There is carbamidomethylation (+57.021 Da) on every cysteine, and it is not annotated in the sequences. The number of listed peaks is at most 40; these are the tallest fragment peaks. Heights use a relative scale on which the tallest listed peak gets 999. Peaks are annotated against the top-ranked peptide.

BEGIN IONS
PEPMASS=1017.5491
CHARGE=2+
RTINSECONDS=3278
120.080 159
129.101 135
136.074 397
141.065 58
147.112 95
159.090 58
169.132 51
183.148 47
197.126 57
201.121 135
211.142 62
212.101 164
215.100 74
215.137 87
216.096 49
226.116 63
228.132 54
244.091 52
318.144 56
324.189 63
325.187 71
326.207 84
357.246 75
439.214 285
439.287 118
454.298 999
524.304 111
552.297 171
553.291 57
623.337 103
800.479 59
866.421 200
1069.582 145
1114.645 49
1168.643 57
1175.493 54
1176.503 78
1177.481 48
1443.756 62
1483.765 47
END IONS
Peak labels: 454.298: y4, 439.214: b4-NH3, 866.421: b8, 552.297: b5-NH3, 1069.582: y11, 129.101: y1-H2O, 623.337: b6-NH3, 147.112: y1, 357.246: y3, 215.100: int(VD), 324.189: b3-NH3, 211.142: int(IP), 1168.643: y12, 228.132: int(VGA), 216.096: int(GAS), 183.148: int(IP-CO)
Best match: QLVDIAN[Ammonia-loss]EVGASESAIPPLK (less likely); else Q[Ammonia-loss]LVDIANEVGASESAIPPLK (less likely); else Q[Ammonia-loss]LVDIANEVGASESALPPLK (less likely)

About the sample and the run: Sample conditions: organism: human gut metagenome; material: feces (ex vivo cultured gut microbiota). Peptides were generated by digestion with trypsin. The mass spectrometer used was Orbitrap Exploris 480, with HCD as the fragmentation method.